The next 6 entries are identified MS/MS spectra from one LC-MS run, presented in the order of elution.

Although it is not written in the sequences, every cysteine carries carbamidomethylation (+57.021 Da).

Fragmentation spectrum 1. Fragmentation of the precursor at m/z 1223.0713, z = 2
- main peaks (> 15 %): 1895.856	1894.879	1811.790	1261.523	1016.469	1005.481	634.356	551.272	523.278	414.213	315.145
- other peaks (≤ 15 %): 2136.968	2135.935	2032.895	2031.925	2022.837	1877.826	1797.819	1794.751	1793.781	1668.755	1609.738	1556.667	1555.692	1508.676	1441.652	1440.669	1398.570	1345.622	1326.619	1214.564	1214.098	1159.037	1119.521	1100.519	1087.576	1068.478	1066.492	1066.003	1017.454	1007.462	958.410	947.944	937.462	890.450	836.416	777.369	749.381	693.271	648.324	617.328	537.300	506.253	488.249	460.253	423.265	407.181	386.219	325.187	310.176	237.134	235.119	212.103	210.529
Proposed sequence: GAWVHPEIDNPEYTSDPNLYK
Estimated confidence: 0.99
Identified fragments: 212.103 is internal NP; 235.119 is internal HP; 237.134 is internal VH; 310.176 is y2; 315.145 is b3; 325.187 is internal PNL; 386.219 is a4; 414.213 is b4; 423.265 is y3; 488.249 is internal PNLY; 523.278 is a5; 537.300 is y4; 551.272 is b5; 617.328 is y5-NH3; 634.356 is y5; 648.324 is b6; 693.271 is internal PEYTSD; 749.381 is y6; 777.369 is b7; 836.416 is y7; 890.450 is b8; 937.462 is y8; 947.944 is y16++; 1005.481 is b9; 1007.462 is y17-H2O++; 1016.469 is y17++; 1066.003 is y18++; 1068.478 is b19++; 1100.519 is y9; 1119.521 is b10; 1159.037 is y19++; 1214.564 is precursor-NH3++; 1326.619 is y11; 1345.622 is b12; 1440.669 is y12; 1508.676 is b13; 1555.692 is y13; 1609.738 is b14; 1668.755 is y14; 1793.781 is b16-H2O; 1794.751 is b16-NH3; 1797.819 is y15; 1811.790 is b16; 1877.826 is y16-NH3; 1894.879 is y16; 2031.925 is y17

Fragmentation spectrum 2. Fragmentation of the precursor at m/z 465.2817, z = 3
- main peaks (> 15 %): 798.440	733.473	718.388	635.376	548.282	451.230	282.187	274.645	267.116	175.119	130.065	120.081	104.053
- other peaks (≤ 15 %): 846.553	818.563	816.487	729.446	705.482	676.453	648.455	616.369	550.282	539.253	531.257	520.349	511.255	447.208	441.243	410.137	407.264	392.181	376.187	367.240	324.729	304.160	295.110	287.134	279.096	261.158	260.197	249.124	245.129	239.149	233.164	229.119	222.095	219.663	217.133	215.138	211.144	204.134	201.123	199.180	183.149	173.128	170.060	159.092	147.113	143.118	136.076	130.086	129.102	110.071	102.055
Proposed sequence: VRPLPIGIPFER
Estimated confidence: 0.99
Identified fragments: 102.055 is imm(E); 120.081 is b2-NH3++; 175.119 is y1; 183.149 is internal PL-CO; 211.144 is internal PL; 217.133 is internal PF-CO; 239.149 is b2-NH3; 245.129 is internal PF; 274.645 is y4++; 282.187 is b5++; 287.134 is y2-NH3; 304.160 is y2; 367.240 is b7++; 451.230 is y3; 531.257 is y4-NH3; 548.282 is y4; 648.455 is a6; 676.453 is b6; 705.482 is a7; 718.388 is y6; 733.473 is b7; 818.563 is a8; 846.553 is b8
Looks chimeric with: MYDLFIK/2 at m/z 465.24, with 147.113 is y1; 260.197 is y2; 295.110 is b2; 407.264 is y3; 410.137 is b3; 520.349 is y4; 635.376 is y5; 798.440 is y6

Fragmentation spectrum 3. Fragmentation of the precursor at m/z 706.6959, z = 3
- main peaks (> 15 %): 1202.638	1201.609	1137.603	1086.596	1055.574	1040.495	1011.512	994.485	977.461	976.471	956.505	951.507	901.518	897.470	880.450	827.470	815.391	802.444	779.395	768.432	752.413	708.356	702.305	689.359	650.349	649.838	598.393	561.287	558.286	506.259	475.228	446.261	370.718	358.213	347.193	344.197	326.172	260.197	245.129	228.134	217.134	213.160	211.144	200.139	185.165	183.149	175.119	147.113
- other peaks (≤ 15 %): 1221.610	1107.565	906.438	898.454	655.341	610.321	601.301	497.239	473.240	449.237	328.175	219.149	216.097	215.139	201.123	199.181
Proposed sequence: LSKDNPLENLNTAFDVAEK
Estimated confidence: 0.99
Identified fragments: 147.113 is y1; 201.123 is b2; 328.175 is b6++; 347.193 is y3; 446.261 is y4; 449.237 is b8++; 506.259 is b9++; 558.286 is b5; 561.287 is y5; 655.341 is b6; 708.356 is y6; 768.432 is b7; 779.395 is y7; 897.470 is b8; 976.471 is y9-H2O; 977.461 is y9-NH3; 994.485 is y9; 1011.512 is b9; 1107.565 is y10; 1221.610 is y11

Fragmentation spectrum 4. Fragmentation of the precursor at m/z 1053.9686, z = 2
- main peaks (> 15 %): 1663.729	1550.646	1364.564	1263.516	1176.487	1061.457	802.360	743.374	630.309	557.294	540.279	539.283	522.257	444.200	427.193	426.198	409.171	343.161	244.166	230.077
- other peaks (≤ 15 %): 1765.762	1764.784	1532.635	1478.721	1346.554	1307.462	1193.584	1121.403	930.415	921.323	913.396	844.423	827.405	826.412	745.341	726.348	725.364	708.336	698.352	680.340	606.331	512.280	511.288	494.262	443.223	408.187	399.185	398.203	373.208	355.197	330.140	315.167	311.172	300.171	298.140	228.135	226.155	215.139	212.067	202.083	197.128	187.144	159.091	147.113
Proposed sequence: DNLTLWTSDMQGDGEAEPK
Estimated confidence: 0.99
Identified fragments: 147.113 is y1; 159.091 is imm(W); 187.144 is internal LT-CO; 197.128 is internal LT-H2O; 202.083 is a2; 212.067 is b2-H2O; 215.139 is internal LT; 226.155 is y2-H2O; 228.135 is internal NL; 230.077 is b2; 244.166 is y2; 298.140 is internal AEP; 300.171 is internal LW; 315.167 is a3; 343.161 is b3; 355.197 is y3-H2O; 373.208 is y3; 426.198 is b4-H2O; 539.283 is b5-H2O; 557.294 is b5; 630.309 is y6; 725.364 is b6-H2O; 726.348 is b6-NH3; 743.374 is b6; 745.341 is y7; 802.360 is y8; 826.412 is b7-H2O; 844.423 is b7; 913.396 is y9-NH3; 930.415 is y9; 1061.457 is y10; 1176.487 is y11; 1263.516 is y12; 1346.554 is y13-H2O; 1364.564 is y13; 1532.635 is y14-H2O; 1550.646 is y14; 1663.729 is y15; 1764.784 is y16

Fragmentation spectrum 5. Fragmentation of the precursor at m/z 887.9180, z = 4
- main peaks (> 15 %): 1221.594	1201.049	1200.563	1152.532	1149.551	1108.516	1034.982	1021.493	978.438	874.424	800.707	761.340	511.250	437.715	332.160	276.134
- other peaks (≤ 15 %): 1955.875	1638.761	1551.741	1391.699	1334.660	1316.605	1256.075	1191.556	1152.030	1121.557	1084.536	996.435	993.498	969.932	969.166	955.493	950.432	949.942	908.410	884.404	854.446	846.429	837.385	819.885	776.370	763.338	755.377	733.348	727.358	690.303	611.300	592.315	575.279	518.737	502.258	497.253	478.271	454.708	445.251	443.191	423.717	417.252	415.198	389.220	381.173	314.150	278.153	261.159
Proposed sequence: FRCPEALFQPSFLGMESCGIHETVYNSIMK
Estimated confidence: 0.99
Identified fragments: 261.159 is internal LF; 276.134 is internal FQ; 278.153 is y2; 314.150 is internal PSF-H2O; 332.160 is internal PSF; 381.173 is b6++; 389.220 is internal LFQ; 437.715 is b7++; 478.271 is y4; 511.250 is b8++; 575.279 is b9++; 592.315 is y5; 611.300 is y10++; 690.303 is b5; 733.348 is a6; 755.377 is y6; 761.340 is b6; 776.370 is y13++; 800.707 is y21+++; 819.885 is y14++; 846.429 is a7; 854.446 is y7; 874.424 is b7; 884.404 is y15++; 955.493 is y8; 969.932 is y17-NH3++; 978.438 is y17++; 993.498 is a8; 1021.493 is b8; 1034.982 is y18++; 1084.536 is y9; 1108.516 is y19++; 1121.557 is a9; 1149.551 is b9; 1152.030 is y20++; 1152.532 is y20++ iso1; 1191.556 is y21-H2O++; 1200.563 is y21++; 1221.594 is y10; 1256.075 is y22-NH3++; 1316.605 is b11-NH3; 1391.699 is y12; 1551.741 is y13; 1638.761 is y14; 1955.875 is y17

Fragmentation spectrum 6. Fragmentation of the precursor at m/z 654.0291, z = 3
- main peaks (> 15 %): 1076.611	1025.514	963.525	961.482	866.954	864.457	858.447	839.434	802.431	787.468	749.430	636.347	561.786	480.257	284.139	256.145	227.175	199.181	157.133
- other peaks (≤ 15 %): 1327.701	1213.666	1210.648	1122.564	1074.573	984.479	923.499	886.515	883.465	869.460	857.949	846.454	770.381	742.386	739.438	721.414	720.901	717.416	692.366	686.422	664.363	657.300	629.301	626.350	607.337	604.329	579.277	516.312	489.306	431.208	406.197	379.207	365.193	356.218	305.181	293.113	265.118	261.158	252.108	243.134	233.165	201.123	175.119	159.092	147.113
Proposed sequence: EKSPAIIFIDELDAIGTK
Estimated confidence: 0.90
Identified fragments: 147.113 is y1; 201.123 is y4-NH3++; 305.181 is y3; 489.306 is y5; 604.329 is y6; 626.350 is b6; 717.416 is y7; 721.414 is b7-H2O; 739.438 is b7; 846.454 is y8; 869.460 is b8-NH3; 886.515 is b8; 961.482 is y9; 1074.573 is y10
Looks chimeric with: IIEYLNHLVDLGVTGFR/3 at m/z 653.69, with 175.119 is y1; 227.175 is b2; 356.218 is b3; 379.207 is y3; 480.257 is y4; 636.347 is y6; 749.430 is y7; 864.457 is y8; 883.465 is b7; 963.525 is y9; 1076.611 is y10; 1210.648 is b10; 1213.666 is y11

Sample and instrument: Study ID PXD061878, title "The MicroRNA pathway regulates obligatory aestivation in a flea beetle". The sample was obtained from Psylliodes chrysocephalus. The sample: material: whole body, adult females (pool of 4). Enzyme used for proteolysis: trypsin. Fragmentation: HCD; instrument: Q Exactive.